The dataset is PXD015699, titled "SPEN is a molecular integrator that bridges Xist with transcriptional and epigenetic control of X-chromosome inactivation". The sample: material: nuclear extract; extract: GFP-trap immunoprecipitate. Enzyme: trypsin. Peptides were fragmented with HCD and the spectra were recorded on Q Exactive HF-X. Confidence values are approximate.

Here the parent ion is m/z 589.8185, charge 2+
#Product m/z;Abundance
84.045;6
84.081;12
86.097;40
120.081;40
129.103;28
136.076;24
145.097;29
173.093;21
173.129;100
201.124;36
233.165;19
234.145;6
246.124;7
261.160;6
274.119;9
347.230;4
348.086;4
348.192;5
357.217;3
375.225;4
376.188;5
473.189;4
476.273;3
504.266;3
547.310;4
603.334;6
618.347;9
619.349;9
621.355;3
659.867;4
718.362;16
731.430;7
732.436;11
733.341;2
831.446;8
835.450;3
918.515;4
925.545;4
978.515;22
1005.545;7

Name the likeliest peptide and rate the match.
{"TVFIDVEEVK": "confident, 99%"}

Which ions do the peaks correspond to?
173.129 a2 | 120.081 imm. F | 86.097 imm. L/I | 201.124 b2 | 129.103 y1-H2O | 978.515 y8 | 233.165 int. FI-CO | 718.362 y6 | 84.081 imm. K-NH3 | 831.446 y7 | 603.334 y5 | 84.045 imm. E-H2O | 261.160 int. FI | 376.188 int. FID | 348.192 b3 | 473.189 int. DVEE | 375.225 y3 | 504.266 y4 | 357.217 y3-H2O

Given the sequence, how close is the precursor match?
theoretical_mz=589.8188; error=-0.5 ppm.

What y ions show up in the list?
y3, y4, y5, y6, y7 and y8.

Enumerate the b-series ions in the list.
b2 and b3.